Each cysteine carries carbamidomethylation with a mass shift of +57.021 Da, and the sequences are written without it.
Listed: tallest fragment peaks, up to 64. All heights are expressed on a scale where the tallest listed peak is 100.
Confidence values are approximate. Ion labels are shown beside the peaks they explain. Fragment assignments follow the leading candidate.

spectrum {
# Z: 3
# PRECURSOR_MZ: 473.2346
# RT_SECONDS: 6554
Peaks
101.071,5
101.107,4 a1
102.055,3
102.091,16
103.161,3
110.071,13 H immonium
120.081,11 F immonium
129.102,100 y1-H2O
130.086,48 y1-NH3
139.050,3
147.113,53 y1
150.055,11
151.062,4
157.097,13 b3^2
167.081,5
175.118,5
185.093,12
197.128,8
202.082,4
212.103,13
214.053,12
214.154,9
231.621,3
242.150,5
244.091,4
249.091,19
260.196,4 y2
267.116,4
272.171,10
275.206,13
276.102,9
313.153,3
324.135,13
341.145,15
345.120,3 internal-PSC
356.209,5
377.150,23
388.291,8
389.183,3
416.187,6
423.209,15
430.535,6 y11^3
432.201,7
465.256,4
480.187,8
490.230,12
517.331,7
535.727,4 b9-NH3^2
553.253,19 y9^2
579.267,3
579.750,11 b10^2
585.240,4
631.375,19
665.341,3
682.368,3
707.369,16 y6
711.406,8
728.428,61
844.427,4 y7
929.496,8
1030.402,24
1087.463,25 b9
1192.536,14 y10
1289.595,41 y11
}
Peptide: KPSCTHFDNAIK (99%)
PTMs: only the fixed ones | Chemical formula: C61H96N18O19S | Calculated monoisotopic mass: 1416.6820 Da | Matched intensity: 47% | Bond coverage: 8 of 11 | Source protein: Heme chaperone HemW (EC574_04470, A0A438ZIF0) | Protein positions: 208-219 | Taxon: Helicobacter pylori | Neutral mass: 1416.682 Da | Order taken from the database: C4-T5, F7-N9

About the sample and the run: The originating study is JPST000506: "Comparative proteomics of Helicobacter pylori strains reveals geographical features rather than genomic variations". The sample: organism: Helicobacter pylori. Proteins were digested with trypsin.